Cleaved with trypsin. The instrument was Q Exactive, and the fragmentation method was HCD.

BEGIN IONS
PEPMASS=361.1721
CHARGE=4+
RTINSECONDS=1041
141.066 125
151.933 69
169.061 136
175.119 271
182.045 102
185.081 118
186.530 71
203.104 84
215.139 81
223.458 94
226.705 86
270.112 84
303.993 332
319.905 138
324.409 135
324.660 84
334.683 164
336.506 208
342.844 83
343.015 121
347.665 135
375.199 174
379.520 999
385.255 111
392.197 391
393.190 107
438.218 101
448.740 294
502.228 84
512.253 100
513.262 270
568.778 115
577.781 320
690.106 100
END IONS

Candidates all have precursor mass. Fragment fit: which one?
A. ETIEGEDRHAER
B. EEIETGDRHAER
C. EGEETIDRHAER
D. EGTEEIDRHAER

The peptide is EGTEEIDRHAER (D).

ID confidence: firm
Peak identities:
mz,ion
169.06,b2-H2O
175.12,y1
223.46,y5 3+
270.11,b3-H2O
334.68,y5 2+
375.20,y3
392.20,y6 2+
438.22,y11 3+
448.74,y7 2+
512.25,y4
513.26,y8 2+
568.78,y9-H2O 2+
577.78,y9 2+